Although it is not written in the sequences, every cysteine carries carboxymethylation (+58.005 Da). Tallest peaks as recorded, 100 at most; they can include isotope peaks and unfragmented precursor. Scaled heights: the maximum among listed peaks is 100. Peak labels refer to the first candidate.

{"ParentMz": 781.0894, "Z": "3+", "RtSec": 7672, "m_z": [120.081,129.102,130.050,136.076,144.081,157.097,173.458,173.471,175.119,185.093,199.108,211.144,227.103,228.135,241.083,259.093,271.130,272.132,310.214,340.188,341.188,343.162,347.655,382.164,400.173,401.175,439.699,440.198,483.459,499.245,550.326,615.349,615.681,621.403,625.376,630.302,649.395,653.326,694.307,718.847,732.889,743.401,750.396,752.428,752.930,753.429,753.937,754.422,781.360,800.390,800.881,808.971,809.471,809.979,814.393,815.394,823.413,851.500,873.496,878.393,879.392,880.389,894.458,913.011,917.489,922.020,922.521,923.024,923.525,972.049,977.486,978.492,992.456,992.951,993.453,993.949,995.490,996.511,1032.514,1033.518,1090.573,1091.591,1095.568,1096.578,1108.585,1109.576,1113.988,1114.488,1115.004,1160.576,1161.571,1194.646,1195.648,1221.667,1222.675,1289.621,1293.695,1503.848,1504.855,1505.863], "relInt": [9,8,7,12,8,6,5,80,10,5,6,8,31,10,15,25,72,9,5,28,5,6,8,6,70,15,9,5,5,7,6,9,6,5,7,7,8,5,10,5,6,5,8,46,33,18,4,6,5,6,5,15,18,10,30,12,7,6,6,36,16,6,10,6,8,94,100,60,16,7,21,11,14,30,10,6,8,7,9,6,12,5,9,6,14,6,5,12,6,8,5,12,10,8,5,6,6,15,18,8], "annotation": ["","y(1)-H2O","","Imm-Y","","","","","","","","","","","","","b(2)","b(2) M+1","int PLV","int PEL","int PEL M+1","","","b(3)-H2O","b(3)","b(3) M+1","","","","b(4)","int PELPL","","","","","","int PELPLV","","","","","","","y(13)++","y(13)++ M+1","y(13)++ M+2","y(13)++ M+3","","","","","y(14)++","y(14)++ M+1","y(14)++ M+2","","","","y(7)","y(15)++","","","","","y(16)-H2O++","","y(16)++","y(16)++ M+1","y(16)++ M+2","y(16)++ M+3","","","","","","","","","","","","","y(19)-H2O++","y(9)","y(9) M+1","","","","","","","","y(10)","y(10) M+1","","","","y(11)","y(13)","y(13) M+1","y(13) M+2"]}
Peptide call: (fo)-IEEVPELPLVVEDKVEGYKK
Chance of being right: 0.80
Not ruled out: anything else (0.20)
Observed mass: 2340.246 Da

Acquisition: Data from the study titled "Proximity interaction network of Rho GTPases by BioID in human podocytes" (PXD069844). Organism(s): Homo sapiens. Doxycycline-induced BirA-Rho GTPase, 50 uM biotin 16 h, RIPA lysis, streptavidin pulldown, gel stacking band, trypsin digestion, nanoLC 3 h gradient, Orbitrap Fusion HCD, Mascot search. Protease used: trypsin. Spectrometer: Orbitrap Fusion.